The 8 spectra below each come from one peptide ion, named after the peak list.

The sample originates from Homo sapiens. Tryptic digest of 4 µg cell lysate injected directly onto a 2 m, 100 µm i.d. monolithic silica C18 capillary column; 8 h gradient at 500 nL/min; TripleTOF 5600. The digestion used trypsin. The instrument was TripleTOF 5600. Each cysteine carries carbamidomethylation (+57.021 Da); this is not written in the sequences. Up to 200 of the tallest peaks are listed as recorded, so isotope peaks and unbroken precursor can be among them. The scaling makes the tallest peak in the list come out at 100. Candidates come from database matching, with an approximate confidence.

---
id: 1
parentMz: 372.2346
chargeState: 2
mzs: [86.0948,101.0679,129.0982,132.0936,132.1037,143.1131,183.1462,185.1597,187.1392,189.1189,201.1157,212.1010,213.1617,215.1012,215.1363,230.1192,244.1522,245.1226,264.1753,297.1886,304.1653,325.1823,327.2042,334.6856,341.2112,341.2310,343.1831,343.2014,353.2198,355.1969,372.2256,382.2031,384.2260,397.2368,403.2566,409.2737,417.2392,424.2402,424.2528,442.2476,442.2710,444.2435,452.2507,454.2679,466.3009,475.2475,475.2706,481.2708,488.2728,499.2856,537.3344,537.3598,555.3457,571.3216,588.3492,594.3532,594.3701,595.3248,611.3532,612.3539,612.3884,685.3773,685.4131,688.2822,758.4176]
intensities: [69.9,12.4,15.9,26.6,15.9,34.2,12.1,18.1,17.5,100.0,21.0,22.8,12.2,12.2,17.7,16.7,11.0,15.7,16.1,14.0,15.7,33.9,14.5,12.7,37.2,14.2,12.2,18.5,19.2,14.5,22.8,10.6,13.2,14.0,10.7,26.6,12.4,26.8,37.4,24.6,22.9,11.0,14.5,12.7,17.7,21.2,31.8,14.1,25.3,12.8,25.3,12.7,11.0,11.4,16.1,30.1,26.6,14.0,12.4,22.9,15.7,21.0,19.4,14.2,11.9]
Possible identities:
* VLQTIGI - 0.95
Mods: none | Chemical formula: C34H62N8O10 | Neutral mass: 742.455 Da
Peaks accounted for:
Imm-L/I: 86.0948
y1: 132.1037
b2: 213.1617
y4: 403.2566
b4-H2O: 424.2528
b4: 442.2710
b5-H2O: 537.3344
b5: 555.3457
b6-H2O: 594.3532
b6: 612.3884

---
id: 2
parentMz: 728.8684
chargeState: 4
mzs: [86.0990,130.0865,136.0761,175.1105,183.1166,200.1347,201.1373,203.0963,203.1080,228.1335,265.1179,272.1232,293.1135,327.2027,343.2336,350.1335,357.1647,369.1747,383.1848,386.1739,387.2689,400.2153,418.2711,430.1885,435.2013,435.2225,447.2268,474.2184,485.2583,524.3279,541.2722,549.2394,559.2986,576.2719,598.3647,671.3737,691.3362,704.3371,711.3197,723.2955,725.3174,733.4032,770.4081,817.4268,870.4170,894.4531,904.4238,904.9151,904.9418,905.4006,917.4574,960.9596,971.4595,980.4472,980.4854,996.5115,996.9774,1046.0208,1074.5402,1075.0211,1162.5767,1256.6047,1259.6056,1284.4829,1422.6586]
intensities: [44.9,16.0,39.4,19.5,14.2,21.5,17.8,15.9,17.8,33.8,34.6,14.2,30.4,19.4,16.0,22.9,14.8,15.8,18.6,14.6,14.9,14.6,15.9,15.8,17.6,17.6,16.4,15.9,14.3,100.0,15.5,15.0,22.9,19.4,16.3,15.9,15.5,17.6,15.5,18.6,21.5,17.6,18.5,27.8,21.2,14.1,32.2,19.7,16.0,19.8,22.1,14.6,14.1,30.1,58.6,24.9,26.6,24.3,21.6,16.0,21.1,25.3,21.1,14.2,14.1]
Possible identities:
* NLVTGIQLNPNNHLQLYSCSLDGTIK - 0.90
Mods: only the fixed ones | Chemical formula: C126H206N36O41S | Source protein: WD repeat-containing protein 75 (WDR75, Q8IWA0) | Location: 58-83 | Neutral mass: 2911.444 Da
Peaks accounted for:
Imm-L/I: 86.0990
y1-NH3: 130.0865
Imm-Y: 136.0761
b2: 228.1335
b3: 327.2027
y3-H2O: 343.2336
y4: 418.2711
y8^2: 447.2268
b6: 598.3647
y7: 733.4032
y17-H2O^2: 971.4595
y9: 980.4854
y11: 1256.6047

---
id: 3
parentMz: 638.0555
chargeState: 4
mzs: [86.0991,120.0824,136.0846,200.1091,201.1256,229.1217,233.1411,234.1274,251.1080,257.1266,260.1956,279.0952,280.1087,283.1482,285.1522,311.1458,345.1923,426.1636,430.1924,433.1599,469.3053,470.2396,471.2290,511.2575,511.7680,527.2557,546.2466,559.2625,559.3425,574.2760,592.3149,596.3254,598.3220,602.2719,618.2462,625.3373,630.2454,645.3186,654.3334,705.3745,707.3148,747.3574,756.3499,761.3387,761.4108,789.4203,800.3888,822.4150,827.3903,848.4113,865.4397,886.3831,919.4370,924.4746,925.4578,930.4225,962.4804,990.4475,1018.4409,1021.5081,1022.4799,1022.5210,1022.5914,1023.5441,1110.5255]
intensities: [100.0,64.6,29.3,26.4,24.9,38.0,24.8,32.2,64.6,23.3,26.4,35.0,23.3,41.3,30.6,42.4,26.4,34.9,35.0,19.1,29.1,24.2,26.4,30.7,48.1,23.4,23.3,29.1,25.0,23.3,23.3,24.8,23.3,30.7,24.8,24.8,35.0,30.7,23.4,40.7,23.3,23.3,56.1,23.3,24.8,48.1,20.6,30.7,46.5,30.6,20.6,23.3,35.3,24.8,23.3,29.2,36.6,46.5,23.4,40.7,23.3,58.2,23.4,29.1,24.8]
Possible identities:
* DYFYASRPESQALPYGDISELK - 0.90
Mods: none | Chemical formula: C116H169N27O38 | Source protein: N-acetylgalactosaminyltransferase 7 (GALNT7, Q86SF2) | Location: 478-499 | Neutral mass: 2548.193 Da
Peaks accounted for:
Imm-L/I: 86.0991
Imm-F: 120.0824
y2: 260.1956
b2: 279.0952
b3: 426.1636
y9^2: 511.2575
y18^3: 654.3334
b13-NH3^2: 756.3499
y7: 761.4108
b7-NH3: 886.3831
y8: 924.4746
y9: 1021.5081

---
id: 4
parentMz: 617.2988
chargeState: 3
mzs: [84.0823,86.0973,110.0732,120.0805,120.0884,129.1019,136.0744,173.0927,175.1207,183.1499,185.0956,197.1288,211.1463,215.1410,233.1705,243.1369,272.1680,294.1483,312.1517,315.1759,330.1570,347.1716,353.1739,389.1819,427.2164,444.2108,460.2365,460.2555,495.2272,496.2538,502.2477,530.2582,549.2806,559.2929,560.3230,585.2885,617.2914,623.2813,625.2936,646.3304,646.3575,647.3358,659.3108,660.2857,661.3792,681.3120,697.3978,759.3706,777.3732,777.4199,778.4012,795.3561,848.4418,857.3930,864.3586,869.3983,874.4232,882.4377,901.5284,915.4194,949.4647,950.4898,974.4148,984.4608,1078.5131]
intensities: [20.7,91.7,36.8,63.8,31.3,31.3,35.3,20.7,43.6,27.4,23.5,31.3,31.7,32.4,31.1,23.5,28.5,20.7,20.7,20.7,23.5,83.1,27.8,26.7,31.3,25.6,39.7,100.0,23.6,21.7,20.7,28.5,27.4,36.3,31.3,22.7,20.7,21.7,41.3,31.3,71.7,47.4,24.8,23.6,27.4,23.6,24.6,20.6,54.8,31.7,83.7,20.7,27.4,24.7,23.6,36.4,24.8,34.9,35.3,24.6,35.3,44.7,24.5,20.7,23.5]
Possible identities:
* EIQSSNLETAMSVIGDR - 0.99
Mods: none | Chemical formula: C75H128N22O30S | Source protein: Huntingtin-interacting protein K (HYPK, Q9NX55) | Location: 46-62 | Neutral mass: 1848.875 Da
Peaks accounted for:
Imm-L/I: 86.0973
y1: 175.1207
a2: 215.1410
b2: 243.1369
y3: 347.1716
SNLE internal: 444.2108
y4: 460.2555
y6: 646.3575
b6: 659.3108
y8: 848.4418
b9-H2O: 984.4608

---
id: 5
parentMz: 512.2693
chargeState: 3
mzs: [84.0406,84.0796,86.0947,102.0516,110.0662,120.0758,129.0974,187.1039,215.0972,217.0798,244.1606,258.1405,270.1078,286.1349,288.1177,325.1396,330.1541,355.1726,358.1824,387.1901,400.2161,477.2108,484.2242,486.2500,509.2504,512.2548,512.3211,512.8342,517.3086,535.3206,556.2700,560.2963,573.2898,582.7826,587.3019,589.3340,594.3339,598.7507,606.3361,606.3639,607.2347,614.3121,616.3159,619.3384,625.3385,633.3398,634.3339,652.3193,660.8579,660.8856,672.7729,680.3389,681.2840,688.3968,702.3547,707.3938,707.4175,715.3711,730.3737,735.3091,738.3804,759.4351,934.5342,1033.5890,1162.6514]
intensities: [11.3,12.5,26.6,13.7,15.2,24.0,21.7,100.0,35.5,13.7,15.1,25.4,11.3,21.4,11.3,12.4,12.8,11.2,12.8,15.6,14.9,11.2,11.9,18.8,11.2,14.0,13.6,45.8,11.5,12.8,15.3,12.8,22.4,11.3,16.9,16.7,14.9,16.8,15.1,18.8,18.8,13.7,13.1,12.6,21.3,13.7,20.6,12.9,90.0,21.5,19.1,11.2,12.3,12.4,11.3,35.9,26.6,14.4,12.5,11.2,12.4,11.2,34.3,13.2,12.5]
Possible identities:
* DVASEVNLTAYKPK - 0.99
Mods: none | Chemical formula: C68H111N17O23 | Source protein: ESF1 homolog (ESF1, Q9H501) | Location: 482-495 | Neutral mass: 1533.786 Da
Peaks accounted for:
Imm-K-NH3: 84.0796
Imm-L/I: 86.0947
a2: 187.1039
y2: 244.1606
a3: 258.1405
ASE-H2O internal: 270.1078
b3: 286.1349
ASE internal: 288.1177
NLTA internal: 400.2161
y9^2: 517.3086
y4: 535.3206
y5-NH3: 589.3340
y5: 606.3639
y11^2: 625.3385
y12^2: 660.8579
y6: 707.4175
y8: 934.5342
y9: 1033.5890
y10: 1162.6514

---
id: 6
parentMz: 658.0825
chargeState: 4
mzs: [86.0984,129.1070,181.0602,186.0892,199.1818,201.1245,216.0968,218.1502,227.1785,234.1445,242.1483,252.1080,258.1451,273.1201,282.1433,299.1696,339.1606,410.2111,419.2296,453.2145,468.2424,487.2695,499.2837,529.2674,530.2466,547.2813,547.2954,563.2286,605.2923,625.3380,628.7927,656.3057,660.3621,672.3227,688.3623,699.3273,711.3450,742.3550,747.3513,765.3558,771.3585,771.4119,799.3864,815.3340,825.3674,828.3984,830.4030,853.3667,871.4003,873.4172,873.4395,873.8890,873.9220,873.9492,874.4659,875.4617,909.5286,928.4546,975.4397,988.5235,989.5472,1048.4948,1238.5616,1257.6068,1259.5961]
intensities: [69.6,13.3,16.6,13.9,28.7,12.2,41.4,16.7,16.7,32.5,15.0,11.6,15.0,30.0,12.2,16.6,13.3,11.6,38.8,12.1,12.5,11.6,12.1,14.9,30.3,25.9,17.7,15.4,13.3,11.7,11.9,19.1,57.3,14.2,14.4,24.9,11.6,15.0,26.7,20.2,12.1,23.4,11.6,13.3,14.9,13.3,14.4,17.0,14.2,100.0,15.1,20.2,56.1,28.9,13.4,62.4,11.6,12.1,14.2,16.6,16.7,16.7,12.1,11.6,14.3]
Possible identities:
* SQGLSQLYHNQSQGLLSQLQGQSK - 0.90
Mods: none | Chemical formula: C111H181N35O39 | Source protein: Eukaryotic translation initiation factor 4 gamma 2 (EIF4G2, P78344) | Location: 432-455 | Neutral mass: 2628.301 Da
Peaks accounted for:
Imm-L/I: 86.0984
b2: 216.0968
y2: 234.1445
GLS internal: 258.1451
b3: 273.1201
QGL internal: 299.1696
y4: 419.2296
y5-H2O: 529.2674
y5-NH3: 530.2466
y5: 547.2813
b11^2: 628.7927
y6: 660.3621
b12^2: 672.3227
y7-NH3: 771.4119
y8: 875.4617
y9: 988.5235

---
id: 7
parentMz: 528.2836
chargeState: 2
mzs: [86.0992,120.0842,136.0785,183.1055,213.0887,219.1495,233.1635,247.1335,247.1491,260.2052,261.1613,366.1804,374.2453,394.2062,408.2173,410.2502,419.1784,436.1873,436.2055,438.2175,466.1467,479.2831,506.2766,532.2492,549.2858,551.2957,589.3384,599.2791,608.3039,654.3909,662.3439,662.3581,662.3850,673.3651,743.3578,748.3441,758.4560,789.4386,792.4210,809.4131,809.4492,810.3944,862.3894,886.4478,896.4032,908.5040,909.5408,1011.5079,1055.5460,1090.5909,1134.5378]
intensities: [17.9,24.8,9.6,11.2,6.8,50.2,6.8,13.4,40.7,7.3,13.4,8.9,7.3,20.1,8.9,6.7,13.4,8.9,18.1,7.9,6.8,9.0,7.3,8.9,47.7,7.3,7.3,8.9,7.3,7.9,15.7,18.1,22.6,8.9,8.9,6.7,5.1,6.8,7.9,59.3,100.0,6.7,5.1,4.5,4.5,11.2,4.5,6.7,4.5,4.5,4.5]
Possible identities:
* FVFLLCTR - 0.99
Mods: only the fixed ones | Chemical formula: C50H78N12O11S | Neutral mass: 1054.553 Da
Peaks accounted for:
Imm-L/I: 86.0992
Imm-F: 120.0842
a2: 219.1495
b2: 247.1491
FL internal: 261.1613
FLL internal: 374.2453
b3: 394.2062
y3-NH3: 419.1784
y3: 436.2055
y4-NH3: 532.2492
y4: 549.2858
y5: 662.3581
y6-NH3: 792.4210
y6: 809.4492
y7: 908.5040

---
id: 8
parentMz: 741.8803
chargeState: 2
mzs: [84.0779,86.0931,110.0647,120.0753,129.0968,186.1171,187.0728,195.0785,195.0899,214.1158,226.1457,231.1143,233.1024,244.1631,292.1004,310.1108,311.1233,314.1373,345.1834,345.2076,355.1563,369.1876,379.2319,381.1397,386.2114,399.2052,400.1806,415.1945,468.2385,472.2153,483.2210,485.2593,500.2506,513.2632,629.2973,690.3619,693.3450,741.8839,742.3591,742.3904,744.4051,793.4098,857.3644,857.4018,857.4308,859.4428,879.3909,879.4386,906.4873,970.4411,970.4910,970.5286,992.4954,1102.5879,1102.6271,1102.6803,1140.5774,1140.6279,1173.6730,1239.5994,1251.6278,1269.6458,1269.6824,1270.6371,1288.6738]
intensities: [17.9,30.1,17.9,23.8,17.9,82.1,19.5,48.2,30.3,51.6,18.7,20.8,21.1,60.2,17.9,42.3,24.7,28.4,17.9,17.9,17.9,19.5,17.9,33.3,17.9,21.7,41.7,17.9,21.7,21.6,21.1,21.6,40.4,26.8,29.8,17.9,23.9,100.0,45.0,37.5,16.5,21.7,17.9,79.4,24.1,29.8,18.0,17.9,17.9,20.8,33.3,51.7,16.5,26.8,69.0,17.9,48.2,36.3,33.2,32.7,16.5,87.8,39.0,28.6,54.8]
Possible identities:
* GHDAPVLSLSFDPK - 0.90
Mods: none | Chemical formula: C67H103N17O21 | Source protein: WD repeat and HMG-box DNA-binding protein 1 (WDHD1, O75717) | Location: 134-147 | Neutral mass: 1481.746 Da
Peaks accounted for:
b2: 195.0899
y2: 244.1631
b3-H2O: 292.1004
b3: 310.1108
b7: 690.3619
precursor^2: 741.8839
precursor^2 iso1: 742.3904
y7: 793.4098
y8: 906.4873
y10: 1102.6271
y11: 1173.6730
b12: 1239.5994
y12: 1288.6738